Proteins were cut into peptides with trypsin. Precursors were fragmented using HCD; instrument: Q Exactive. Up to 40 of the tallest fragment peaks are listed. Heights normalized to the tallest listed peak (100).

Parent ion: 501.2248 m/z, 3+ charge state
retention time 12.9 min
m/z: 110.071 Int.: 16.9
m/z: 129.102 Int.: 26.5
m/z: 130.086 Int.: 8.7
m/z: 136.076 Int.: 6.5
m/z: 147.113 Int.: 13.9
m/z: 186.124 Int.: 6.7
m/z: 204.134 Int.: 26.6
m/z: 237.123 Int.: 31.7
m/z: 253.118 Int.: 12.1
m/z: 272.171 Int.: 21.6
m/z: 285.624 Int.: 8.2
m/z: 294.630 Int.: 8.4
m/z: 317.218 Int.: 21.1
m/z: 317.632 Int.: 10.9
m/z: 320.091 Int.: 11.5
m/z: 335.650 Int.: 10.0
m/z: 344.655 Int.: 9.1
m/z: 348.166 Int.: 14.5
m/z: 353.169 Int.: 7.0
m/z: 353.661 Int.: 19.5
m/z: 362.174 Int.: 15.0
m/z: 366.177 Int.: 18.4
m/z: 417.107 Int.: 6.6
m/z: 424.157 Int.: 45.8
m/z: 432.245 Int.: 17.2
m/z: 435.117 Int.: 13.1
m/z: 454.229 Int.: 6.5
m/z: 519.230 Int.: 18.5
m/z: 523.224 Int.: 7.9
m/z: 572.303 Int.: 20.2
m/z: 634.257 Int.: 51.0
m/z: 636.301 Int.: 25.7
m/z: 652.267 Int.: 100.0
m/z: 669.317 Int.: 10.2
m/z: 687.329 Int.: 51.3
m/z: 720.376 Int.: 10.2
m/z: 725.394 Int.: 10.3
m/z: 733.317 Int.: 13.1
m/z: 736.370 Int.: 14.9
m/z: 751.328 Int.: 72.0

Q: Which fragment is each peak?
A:
- 147.113: y1
- 204.134: y2
- 317.218: y3
- 432.245: y4
- 636.301: y6
- 366.177: b3
- 652.267: b6
- 129.102: y1-H2O
- 130.086: y1-NH3
- 186.124: y2-H2O
- 572.303: y6-CH4SO
- 687.329: y7-CH4SO
- 348.166: b3-H2O
- 519.230: b5-H2O
- 634.257: b6-H2O
- 317.632: b6-H2O^2
- 751.328: p^2
- 320.091: internal DGM(+15.99)
- 424.157: internal HGND
- 435.117: internal DGM(+15.99)D
- 110.071: immonium H

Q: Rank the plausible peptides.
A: EVHGNDVDGM(+15.99)DLGK (99%)

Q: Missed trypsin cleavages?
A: None present.

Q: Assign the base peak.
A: m/z 652.267 is due to b6, that is, the first 6 residues (EVHGND), charge 1+.